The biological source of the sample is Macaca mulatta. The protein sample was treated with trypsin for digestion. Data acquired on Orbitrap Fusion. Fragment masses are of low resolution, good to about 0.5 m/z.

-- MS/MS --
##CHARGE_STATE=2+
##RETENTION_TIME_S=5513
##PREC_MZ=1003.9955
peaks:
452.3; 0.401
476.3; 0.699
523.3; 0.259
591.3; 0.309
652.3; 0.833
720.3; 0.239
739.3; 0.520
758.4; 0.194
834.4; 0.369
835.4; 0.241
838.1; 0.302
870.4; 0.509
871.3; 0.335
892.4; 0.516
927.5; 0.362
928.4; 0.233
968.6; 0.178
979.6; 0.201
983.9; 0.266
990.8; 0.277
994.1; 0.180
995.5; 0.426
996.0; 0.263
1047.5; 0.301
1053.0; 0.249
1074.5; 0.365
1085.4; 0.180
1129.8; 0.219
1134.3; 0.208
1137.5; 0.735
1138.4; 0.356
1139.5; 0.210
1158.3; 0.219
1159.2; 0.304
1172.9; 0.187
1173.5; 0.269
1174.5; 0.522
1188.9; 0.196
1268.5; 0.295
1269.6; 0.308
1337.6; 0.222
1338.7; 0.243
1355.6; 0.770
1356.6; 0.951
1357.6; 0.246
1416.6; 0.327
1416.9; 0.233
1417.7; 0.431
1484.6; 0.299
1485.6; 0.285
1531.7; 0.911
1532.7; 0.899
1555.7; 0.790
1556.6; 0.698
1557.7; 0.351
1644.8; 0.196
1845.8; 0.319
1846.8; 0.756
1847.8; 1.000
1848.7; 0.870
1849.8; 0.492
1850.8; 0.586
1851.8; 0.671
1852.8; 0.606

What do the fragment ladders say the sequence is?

Precursor m/z = 1003.9955, charge = 2+, neutral mass = 2005.976 Da.

y ladder from the C-terminus, baseline water + proton = 19.018:
y 476.3: +457.3 = an open gap
y 591.3: +115.0 = D
y 720.3: +129.0 = E
y 834.4: +114.1 = N
y 1137.5: +303.1 = possibly F + R, or M(+15.99) + R (order not shown)
y 1268.5: +131.0 = M
y 1355.6: +87.1 = S
y 1484.6: +129.0 = E
y 1555.7: +71.1 = A
How far from the last y ion to MH+? 451.3 = F with the terminal +304.21

b-ion ladder, read starting at the N-terminus, from a single proton (1.007):
b1 452.3: +451.3 = F with the terminal +304.21
b2 523.3: +71.0 = A
b3 652.3: +129.0 = E
b4 739.3: +87.0 = S
b5 870.4: +131.1 = M
b6 927.5: +57.1 = G
b7 1074.5: +147.0 = F
b8 1173.5: +99.0 = V
b10 1416.6: +243.1 = possibly D + Q, or E + N, or G + W, or R + S (order not shown)
b11 1531.7: +115.1 = D
b12 1644.8: +113.1 = L/I
What is left from the last b ion to MH+ less water: 344.2 = an open gap

The steps fix (tmtpro)-FAESMGFVNEDL[gap 344.2], where a mass stands for residues that they leave open. Leu and Ile weigh the same, so both are written L.

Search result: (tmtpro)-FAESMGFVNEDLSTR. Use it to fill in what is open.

344.2 = STR (calculated 344.181)
Its calculated mass is 2005.974 Da, and the precursor gives 2005.976.

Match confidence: confident
Fragment assignments: 476.3 is y_4, 591.3 is y_5 +D, 720.3 is y_6 +E, 834.4 is y_7 +N, 1137.5 is y_10 +GFV, 1268.5 is y_11 +M, 1355.6 is y_12 +S, 1484.6 is y_13 +E, 1555.7 is y_14 +A, 452.3 is b_1 +(tmtpro)-F, 523.3 is b_2 +A, 652.3 is b_3 +E, 739.3 is b_4 +S, 870.4 is b_5 +M, 927.5 is b_6 +G, 1074.5 is b_7 +F, 1173.5 is b_8 +V, 1416.6 is b_10 +NE, 1531.7 is b_11 +D, 1644.8 is b_12 +L, 1337.6 is y_12-H2O, 1269.6 is b_9-H2O, 835.4 is y_7+i, 871.3 is b_5+i, 928.4 is b_6+i, 1138.4 is y_10+i, 1485.6 is y_13+i, 1532.7 is b_11+i, 1556.6 is y_14+i